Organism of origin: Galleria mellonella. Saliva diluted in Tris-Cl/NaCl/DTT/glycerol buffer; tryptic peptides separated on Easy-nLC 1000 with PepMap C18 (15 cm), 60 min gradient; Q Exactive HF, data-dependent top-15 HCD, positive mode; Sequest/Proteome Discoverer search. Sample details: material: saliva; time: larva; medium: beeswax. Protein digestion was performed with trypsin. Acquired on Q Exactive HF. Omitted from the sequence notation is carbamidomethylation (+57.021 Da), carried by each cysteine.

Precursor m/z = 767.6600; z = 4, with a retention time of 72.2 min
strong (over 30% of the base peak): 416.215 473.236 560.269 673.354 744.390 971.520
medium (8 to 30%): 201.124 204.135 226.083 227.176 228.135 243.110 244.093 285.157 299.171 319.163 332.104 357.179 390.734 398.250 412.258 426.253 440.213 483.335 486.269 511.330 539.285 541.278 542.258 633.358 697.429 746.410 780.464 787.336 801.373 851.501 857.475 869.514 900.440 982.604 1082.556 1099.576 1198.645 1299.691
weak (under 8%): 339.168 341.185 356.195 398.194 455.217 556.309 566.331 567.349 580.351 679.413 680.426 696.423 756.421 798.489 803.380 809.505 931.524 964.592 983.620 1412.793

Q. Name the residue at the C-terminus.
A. That is lysine (K).

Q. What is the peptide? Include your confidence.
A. LLGQVSVTAIGNCVNELTVQNLAISGPN(deam)GK
Reliability: 99%
Next best: none close

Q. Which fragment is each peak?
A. 204.14 y_2, 319.16 y_3, 416.22 y_4, 473.24 y_5, 560.27 y_6, 673.35 y_7, 744.39 y_8, 857.48 y_9, 971.52 y_10, 486.27 y_10²⁺, 1099.58 y_11, 1198.65 y_12, 1299.69 y_13, 1412.79 y_14, 227.18 b_2, 412.26 b_4, 511.33 b_5, 697.43 b_7, 869.51 b_9, 982.60 b_10, 542.26 y_6-H2O, 1082.56 y_11-NH3, 580.35 b_6-H2O, 679.41 b_7-H2O, 780.46 b_8-H2O, 851.50 b_9-H2O, 964.59 b_10-H2O, 201.12 int. VT, 226.08 int. NE-H2O, 228.14 int. QV, 243.11 int. QN, 244.09 int. NE, 285.16 int. GQV, 299.17 int. LGQ, 332.10 int. GNC, 339.17 int. NEL-H2O, 356.20 int. QNL, 357.18 int. NEL